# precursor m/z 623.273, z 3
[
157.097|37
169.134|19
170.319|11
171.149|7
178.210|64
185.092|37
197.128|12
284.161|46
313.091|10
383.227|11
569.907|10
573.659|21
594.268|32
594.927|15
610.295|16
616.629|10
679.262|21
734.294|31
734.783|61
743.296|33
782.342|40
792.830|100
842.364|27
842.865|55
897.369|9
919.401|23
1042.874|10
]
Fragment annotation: {"610.295": "y_5", "782.342": "y_7 +GD", "919.401": "y_8 +H", "679.262": "y_11^2+ +DC[+57.0215]Y", "743.296": "y_12^2+ +Q", "792.830": "y_13^2+ +V", "842.364": "y_14^2+ +V", "185.092": "b_2 +SP", "284.161": "b_3 +V", "383.227": "b_4 +V", "734.294": "y_12-H2O^2+", "734.783": "y_12-NH3^2+", "157.097": "a_2", "169.134": "internal-PV-CO", "197.128": "internal-PV"}
Call: SPVVQDC[+57.0215]YHGDGQSYR
Estimated confidence: fairly confident
Also possible: n/a
Modified residues: carbamidomethylation on C7 | Elemental formula: C78H114N24O28S | Calculated mass: 1866.7955 Da | Explained intensity: 67% | Bonds covered: 7 of 15 | Observed mass: 1866.797 Da | Residues the ladder does not order: S1-P2, D6-Y8, G10-D11, G12-R16

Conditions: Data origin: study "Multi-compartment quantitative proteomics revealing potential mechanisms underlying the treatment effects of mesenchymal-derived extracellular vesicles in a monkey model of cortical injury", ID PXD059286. Material from Macaca mulatta was analysed. The sample: material: depleted plasma; health: cortical injury of primary motor cortex; time: 14 days after injury (before second infusion). Proteins were proteolysed with trypsin. Instrument = Orbitrap Fusion Lumos; fragmentation = HCD.